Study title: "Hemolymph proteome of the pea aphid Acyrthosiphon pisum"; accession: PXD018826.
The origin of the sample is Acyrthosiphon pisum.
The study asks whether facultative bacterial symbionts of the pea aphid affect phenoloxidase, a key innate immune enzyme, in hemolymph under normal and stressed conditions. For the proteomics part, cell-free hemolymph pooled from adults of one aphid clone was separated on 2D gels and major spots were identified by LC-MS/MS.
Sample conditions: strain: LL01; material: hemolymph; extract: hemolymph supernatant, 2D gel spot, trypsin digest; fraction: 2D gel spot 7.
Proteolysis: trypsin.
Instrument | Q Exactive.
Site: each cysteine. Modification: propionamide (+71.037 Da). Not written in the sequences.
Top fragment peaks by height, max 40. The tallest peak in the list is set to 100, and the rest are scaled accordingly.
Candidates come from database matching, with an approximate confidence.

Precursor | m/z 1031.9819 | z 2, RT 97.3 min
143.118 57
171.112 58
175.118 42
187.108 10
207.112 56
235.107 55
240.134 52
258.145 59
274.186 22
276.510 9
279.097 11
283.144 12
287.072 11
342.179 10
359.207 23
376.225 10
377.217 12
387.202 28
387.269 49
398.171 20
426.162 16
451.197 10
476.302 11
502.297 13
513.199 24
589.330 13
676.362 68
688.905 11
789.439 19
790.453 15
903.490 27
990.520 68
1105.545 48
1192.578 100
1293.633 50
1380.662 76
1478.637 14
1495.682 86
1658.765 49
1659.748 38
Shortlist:
#1 AVSFYDSTSDSNLSSDLVR, very high, 99%
Modifications: none; Elemental formula: C87H135N23O35; Error: +0.1 ppm; Matched intensity: 86%; Backbone bonds with an ion: 17 of 18; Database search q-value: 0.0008; Precursor neutral mass: 2061.949 Da; Order taken from the database: A1-V2
Ion assignments: 1192.578 y11; 1495.682 y14; 1380.662 y13; 676.362 y6; 990.520 y9; 258.145 b3; 171.112 b2; 143.118 a2; 207.112 SF-CO internal; 235.107 SF internal; 240.134 b3-H2O; 1293.633 y12; 387.269 y3; 1658.765 y15; 1105.545 y10; 175.118 y1; 387.202 b4-H2O; 903.490 y8; 513.199 SFYD internal; 274.186 y2; 398.171 SFY internal; 789.439 y7; 426.162 FYD internal; 502.297 y4; 589.330 y5; 279.097 YD internal; 187.108 VS internal